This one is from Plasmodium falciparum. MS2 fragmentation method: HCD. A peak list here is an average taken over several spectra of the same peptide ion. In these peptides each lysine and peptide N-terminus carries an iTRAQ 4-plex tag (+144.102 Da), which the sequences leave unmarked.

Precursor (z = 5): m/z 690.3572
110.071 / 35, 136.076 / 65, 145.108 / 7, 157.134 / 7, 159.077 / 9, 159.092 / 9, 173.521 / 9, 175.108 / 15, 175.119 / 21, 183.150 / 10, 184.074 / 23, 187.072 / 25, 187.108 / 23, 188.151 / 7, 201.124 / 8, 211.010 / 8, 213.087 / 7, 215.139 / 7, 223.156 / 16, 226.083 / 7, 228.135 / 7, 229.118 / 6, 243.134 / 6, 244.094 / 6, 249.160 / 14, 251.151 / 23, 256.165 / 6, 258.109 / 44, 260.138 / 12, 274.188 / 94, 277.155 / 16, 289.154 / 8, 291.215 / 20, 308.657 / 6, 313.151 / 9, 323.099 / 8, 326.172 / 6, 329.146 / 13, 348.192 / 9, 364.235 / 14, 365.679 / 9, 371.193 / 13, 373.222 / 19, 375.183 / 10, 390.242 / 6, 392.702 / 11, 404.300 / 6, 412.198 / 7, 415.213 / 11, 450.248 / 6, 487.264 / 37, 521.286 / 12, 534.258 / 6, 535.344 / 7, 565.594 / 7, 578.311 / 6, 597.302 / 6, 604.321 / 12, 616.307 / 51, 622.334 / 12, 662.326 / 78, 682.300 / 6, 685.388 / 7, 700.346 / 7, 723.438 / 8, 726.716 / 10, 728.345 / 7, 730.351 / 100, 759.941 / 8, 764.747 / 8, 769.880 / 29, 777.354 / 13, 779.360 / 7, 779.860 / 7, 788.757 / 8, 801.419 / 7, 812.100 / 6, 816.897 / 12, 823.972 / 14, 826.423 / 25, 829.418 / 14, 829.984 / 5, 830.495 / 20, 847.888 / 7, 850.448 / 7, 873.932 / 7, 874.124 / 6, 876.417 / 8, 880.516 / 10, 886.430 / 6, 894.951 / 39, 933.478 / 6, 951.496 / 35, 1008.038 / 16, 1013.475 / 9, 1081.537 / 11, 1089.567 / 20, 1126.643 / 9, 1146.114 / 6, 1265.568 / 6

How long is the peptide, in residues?
It contains 27 residues.

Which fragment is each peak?
* 175.119 = y1
* 274.188 = y2
* 769.880 = y11²⁺
* 826.423 = y12²⁺
* 894.951 = y13²⁺
* 951.496 = y14²⁺
* 1008.038 = y15²⁺
* 1089.567 = y16²⁺
* 726.716 = y16³⁺
* 1146.114 = y17²⁺
* 260.138 = b1
* 373.222 = b2
* 487.264 = b3
* 616.307 = b4
* 730.351 = b5
* 829.418 = b6
* 886.430 = y13-NH3²⁺
* 801.419 = a6
* 159.077 = internal AD-CO
* 187.072 = internal AD
* 223.156 = internal LH-CO
* 226.083 = internal NE-H2O
* 228.135 = internal LN
* 244.094 = internal NE
* 249.160 = internal LY-CO
* 251.151 = internal LH
* 256.165 = internal AAL
* 258.109 = internal QE
* 277.155 = internal LY
* 329.146 = internal NDV
* 348.192 = internal ALY
* 364.235 = internal LLH
* 371.193 = internal DAAL
* 390.242 = internal LYL
* 110.071 = imm. H
* 136.076 = imm. Y
* 145.108 = whole tag

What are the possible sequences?
DLNENVADAALYLLHIFMNKQENNDVR (prob. 99%)

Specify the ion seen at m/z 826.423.
m/z 826.423 is assigned as y12²⁺, that is, the last 12 residues (IFMNKQENNDVR), charge 2+.

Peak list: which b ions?
b1, b2, b3, b4, b5 and b6.

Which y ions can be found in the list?
y1, y2, y11, y12, y13, y14, y15, y16 and y17.